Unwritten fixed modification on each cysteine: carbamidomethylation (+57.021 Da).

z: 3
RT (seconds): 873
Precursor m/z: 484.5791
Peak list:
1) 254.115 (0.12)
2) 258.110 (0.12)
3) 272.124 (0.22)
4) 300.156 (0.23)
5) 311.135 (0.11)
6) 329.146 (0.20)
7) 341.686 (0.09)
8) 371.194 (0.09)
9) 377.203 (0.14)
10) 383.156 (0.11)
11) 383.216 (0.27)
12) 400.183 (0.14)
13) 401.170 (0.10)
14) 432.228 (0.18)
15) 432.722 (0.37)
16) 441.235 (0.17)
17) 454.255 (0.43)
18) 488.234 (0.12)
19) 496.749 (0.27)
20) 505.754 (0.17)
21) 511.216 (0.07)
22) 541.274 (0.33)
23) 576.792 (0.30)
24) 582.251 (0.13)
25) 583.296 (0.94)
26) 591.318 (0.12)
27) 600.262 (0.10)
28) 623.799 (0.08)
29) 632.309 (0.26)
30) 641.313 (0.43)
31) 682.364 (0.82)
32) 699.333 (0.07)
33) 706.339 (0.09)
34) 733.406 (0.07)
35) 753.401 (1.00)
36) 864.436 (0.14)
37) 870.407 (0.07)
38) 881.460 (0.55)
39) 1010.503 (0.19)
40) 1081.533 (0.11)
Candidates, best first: {"AVEAAEQAVEAHAR": "near certain"}
Mods: none
Formula: C60H98N20O22
Explained intensity: 90%
Cleavages seen: 10 of 13
Source protein: Uncharacterized protein (MXAN_3740, Q1D5Z9)
Assigned peaks: 254.115 -> internal-EAA-H2O | 258.110 -> internal-EQ | 272.124 -> internal-EAA | 300.156 -> b3 | 311.135 -> internal-AEQ-H2O | 329.146 -> internal-AEQ | 341.686 -> y6^2+ | 371.194 -> b4 | 377.203 -> y7^2+ | 383.216 -> y3 | 400.183 -> internal-AAEQ | 401.170 -> internal-EAAE | 432.228 -> y8-H2O^2+ | 432.722 -> y8-NH3^2+ | 441.235 -> y8^2+ | 454.255 -> y4 | 496.749 -> y9-H2O^2+ | 505.754 -> y9^2+ | 541.274 -> y10^2+ | 576.792 -> y11^2+ | 583.296 -> y5 | 632.309 -> y12-H2O^2+ | 641.313 -> y12^2+ | 682.364 -> y6 | 699.333 -> b7 | 753.401 -> y7 | 864.436 -> y8-NH3 | 881.460 -> y8 | 1010.503 -> y9 | 1081.533 -> y10

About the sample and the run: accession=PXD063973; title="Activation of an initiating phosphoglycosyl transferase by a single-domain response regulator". Biological source: Myxococcus xanthus DK 1622. Recorded for this sample: strain: DK1622 background; material: cells. The sample was digested using trypsin. Fragmentation by HCD; spectra measured on Orbitrap Exploris 480.